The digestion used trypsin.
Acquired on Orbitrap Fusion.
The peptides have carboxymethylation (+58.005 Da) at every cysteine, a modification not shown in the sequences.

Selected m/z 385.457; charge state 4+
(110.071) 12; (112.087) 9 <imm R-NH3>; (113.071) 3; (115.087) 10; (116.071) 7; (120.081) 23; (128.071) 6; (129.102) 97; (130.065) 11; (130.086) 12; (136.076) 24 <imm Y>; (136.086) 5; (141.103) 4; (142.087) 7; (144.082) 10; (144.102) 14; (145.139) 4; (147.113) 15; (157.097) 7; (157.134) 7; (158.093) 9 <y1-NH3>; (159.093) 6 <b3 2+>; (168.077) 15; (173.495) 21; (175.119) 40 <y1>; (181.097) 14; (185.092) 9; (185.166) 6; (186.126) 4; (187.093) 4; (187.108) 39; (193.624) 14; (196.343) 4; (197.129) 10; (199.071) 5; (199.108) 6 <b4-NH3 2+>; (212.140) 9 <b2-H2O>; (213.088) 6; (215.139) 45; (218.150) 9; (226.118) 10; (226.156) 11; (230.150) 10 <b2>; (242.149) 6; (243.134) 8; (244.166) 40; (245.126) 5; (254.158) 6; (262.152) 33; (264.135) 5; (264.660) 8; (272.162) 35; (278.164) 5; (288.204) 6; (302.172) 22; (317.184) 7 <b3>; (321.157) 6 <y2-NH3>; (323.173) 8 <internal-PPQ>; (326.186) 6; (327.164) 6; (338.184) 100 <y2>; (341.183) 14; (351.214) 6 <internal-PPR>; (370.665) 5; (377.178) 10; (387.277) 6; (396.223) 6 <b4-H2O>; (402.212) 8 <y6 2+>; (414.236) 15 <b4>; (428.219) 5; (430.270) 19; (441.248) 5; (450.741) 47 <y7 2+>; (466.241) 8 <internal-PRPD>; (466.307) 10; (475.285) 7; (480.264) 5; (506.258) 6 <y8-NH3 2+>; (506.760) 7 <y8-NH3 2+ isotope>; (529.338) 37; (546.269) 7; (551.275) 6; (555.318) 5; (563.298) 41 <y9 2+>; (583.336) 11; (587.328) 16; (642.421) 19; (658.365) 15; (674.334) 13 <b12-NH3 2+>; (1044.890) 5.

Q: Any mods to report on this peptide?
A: No, none.

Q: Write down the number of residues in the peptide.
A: Residue count: 13.

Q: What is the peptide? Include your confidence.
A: TKSPPQPPRPDYR, probability 0.99

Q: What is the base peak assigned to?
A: Peak at m/z 338.184, assigned y2: the last 2 residues (YR), charge 1+.